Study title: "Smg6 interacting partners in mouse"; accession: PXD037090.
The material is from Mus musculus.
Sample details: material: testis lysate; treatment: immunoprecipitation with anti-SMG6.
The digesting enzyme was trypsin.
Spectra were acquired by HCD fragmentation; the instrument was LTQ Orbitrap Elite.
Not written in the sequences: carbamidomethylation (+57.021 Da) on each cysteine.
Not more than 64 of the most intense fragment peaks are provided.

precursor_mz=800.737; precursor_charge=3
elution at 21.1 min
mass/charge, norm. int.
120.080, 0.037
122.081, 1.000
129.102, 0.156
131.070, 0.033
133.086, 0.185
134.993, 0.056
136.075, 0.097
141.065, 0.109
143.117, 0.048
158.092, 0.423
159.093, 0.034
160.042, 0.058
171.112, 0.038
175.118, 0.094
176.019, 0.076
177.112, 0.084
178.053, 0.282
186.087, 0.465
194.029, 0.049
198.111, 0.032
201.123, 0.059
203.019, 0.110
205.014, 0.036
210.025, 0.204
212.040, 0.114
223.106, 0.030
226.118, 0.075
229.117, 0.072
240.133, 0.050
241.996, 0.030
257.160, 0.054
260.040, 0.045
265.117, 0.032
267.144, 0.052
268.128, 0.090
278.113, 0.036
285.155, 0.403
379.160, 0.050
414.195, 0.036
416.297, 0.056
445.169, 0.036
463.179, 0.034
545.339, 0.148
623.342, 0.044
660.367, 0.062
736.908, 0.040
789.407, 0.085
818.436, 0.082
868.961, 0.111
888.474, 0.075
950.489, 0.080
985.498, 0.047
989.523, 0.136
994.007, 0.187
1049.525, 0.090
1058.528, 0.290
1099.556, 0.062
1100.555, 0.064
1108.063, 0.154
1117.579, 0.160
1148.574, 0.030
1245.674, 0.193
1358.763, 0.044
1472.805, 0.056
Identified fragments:
ion	m/z
b2	186.087
a2	158.092
b3	285.155
y17^2+	1058.528
y10	1245.674
y16^2+	994.007
y9	1117.579
y18^2+	1108.063
y4	545.339
y8	989.523
y14^2+	868.961
imm. Y	136.075
y1	175.118
y17-H2O^2+	1049.525
b3-NH3	268.128
y6	789.407
y13^2+	818.436
y15^2+	950.489
y7	888.474
internal-VE	229.117
y9-NH3	1100.555
y5	660.367
internal-TV	201.123
y3	416.297
y12	1472.805
a3	257.160
b3-H2O	267.144
internal-TYN	379.160
internal-AV-CO	143.117
y16-NH3^2+	985.498
y10^2+	623.342
y11	1358.763
y12^2+	736.908
internal-AV	171.112
internal-YN	278.113
b4	414.195
a2 iso1	159.093
internal-YT	265.117
Best hit: NAVESYTYNIKQTVEDEKLR
Estimated confidence: 0.99
PTMs: none
Molecular formula: C104H166N28O37
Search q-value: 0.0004
Observed mass: 2399.189 Da
Stretches of unproven order: N1-A2, K18-L19